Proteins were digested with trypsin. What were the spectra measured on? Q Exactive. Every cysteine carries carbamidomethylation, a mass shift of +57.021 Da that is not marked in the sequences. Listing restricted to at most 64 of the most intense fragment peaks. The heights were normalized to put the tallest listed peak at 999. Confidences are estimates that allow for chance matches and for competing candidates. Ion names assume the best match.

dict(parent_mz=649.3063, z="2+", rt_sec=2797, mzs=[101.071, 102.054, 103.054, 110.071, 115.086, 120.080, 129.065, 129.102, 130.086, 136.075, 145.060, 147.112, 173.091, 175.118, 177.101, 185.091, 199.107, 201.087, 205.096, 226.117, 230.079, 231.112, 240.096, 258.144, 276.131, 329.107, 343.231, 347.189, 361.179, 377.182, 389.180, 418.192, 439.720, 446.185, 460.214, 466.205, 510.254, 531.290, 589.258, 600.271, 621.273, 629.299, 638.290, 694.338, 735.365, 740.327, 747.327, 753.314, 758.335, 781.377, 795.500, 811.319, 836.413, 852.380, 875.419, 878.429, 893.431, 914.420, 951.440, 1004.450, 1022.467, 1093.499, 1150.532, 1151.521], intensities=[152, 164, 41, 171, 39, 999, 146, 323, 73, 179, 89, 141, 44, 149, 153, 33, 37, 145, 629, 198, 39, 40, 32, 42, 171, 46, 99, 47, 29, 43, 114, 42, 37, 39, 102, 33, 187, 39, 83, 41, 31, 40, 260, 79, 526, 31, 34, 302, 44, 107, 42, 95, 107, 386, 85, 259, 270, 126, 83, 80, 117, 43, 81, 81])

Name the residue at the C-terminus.
Lysine, written K.

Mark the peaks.
m/z 147.11: y1
m/z 347.19: y3
m/z 510.25: y4
m/z 735.37: y6
m/z 836.41: y7
m/z 893.43: y8
m/z 1093.50: y10
m/z 1150.53: y11
m/z 205.10: b2
m/z 276.13: b3
m/z 1022.47: b10
m/z 129.10: y1-H2O
m/z 130.09: y1-NH3
m/z 258.14: y2-H2O
m/z 875.42: y8-H2O
m/z 1004.45: b10-H2O
m/z 177.10: a2
m/z 129.07: int. GA
m/z 173.09: int. AE-CO
m/z 199.11: int. TP
m/z 201.09: int. AE
m/z 226.12: int. PQ
m/z 389.18: int. PQY
m/z 460.21: int. PQYA
m/z 589.26: int. PQYAE
m/z 101.07: immonium Q
m/z 102.05: immonium E
m/z 120.08: immonium F
m/z 136.08: immonium Y

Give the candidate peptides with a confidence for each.
#1 FGAEGTPQYAEK [0.99]

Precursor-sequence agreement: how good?
A theoretical m/z of 649.3066 puts the error at -0.4 ppm.